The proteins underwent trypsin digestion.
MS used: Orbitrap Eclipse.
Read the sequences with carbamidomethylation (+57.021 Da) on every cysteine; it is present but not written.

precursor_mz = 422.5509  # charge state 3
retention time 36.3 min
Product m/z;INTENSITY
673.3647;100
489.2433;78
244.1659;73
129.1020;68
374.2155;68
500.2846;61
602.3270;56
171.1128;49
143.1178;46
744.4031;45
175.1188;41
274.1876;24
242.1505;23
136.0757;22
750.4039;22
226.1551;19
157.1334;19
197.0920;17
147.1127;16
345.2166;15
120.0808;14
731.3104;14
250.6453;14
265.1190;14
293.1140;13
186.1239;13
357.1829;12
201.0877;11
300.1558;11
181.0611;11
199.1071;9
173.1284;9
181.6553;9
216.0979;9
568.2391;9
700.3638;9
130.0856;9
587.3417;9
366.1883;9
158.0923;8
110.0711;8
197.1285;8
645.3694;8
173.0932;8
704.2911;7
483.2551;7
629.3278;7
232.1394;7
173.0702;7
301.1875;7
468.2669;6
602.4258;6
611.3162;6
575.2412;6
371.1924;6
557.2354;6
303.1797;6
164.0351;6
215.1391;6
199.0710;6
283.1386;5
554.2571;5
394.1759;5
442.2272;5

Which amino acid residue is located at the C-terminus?
K, lysine.

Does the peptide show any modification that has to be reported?
Modifications to report: none.

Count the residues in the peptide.
11 residues in total.

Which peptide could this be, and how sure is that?
SQDGKYELTPK - almost certain

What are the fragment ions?
129.1020 [y1-H2O+] | 130.0856 [y1-NH3+] | 136.0757 [Imm-Y] | 147.1127 [y1+] | 199.0710 [b2-NH3+] | 216.0979 [b2+] | 226.1551 [y2-H2O+] | 244.1659 [y2+] | 345.2166 [y3+] | 468.2669 [y8++] | 587.3417 [y5+] | 750.4039 [y6+]

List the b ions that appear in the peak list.
b2.

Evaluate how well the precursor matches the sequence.
Since the calculated m/z is 422.5506, the error works out to +0.7 ppm.

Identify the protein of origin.
Conserved protein (Rv0854, I6X9Y7), residues 88 to 98.

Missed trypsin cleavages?
The peptide has 1, after K5.